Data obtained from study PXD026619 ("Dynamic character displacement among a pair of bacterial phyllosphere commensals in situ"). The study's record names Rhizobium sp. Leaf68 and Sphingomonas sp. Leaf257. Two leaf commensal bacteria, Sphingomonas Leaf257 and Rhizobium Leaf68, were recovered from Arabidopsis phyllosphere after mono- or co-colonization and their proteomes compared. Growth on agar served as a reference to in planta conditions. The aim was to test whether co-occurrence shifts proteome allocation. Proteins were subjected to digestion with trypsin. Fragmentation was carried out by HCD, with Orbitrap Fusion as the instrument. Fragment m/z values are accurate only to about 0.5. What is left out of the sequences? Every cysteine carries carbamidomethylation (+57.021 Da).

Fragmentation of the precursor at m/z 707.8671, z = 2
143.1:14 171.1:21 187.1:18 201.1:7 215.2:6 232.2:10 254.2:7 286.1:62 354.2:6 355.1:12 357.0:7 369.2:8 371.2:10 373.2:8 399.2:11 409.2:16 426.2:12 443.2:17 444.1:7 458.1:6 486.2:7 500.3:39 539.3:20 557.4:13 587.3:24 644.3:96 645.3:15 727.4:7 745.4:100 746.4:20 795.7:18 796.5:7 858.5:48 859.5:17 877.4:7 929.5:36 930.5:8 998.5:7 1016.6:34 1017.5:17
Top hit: GLDLSALTGSGPNGR
P(correct): 0.99
Chemical formula: C58H99N19O22
Explained intensity: 86%
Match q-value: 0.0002
Ion assignments: 143.1 a2, 171.1 b2, 215.2 y2-NH3, 232.2 y2, 286.1 b3, 371.2 a4, 373.2 y8++, 399.2 b4, 426.2 y4-NH3, 443.2 y4, 444.1 y4 M+1, 458.1 a5, 486.2 b5, 500.3 y5, 539.3 b6-H2O, 557.4 b6, 587.3 y6, 644.3 y7, 645.3 y7 M+1, 727.4 y8-H2O, 745.4 y8, 746.4 y8 M+1, 858.5 y9, 859.5 y9 M+1, 929.5 y10, 930.5 y10 M+1, 998.5 y11-H2O, 1016.6 y11, 1017.5 y11 M+1